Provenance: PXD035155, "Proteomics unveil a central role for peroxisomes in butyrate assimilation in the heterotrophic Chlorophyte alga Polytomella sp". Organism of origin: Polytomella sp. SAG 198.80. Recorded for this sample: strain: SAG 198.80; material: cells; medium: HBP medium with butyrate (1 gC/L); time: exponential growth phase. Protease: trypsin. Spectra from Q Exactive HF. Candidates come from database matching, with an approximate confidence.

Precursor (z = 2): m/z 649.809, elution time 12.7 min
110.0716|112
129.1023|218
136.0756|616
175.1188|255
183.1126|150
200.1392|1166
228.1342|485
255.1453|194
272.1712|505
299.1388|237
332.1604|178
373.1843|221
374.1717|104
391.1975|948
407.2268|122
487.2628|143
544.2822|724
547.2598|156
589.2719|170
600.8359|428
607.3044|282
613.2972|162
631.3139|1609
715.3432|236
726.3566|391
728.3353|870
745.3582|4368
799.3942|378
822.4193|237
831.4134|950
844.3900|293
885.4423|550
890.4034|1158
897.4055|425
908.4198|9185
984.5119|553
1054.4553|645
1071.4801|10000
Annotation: imm. Y at 136.0756 | y1 at 175.1188 | a2 at 200.1392 | b2 at 228.1342 | y2-NH3 at 255.1453 | y2 at 272.1712 | y7^2 at 373.1843 | b3-NH3 at 374.1717 | b3 at 391.1975 | y4 at 487.2628 | y5 at 544.2822 | y6 at 631.3139 | y7-NH3 at 728.3353 | y7 at 745.3582 | y8-H2O at 890.4034 | y8 at 908.4198 | y9-NH3 at 1054.4553 | y9 at 1071.4801
Possible peptides:
1. NLYYNSGSQPR (99%)
Modifications: none
Calculated monoisotopic mass: 1297.6051 Da
Matched intensity: 84%
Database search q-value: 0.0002
Measured neutral mass: 1297.603 Da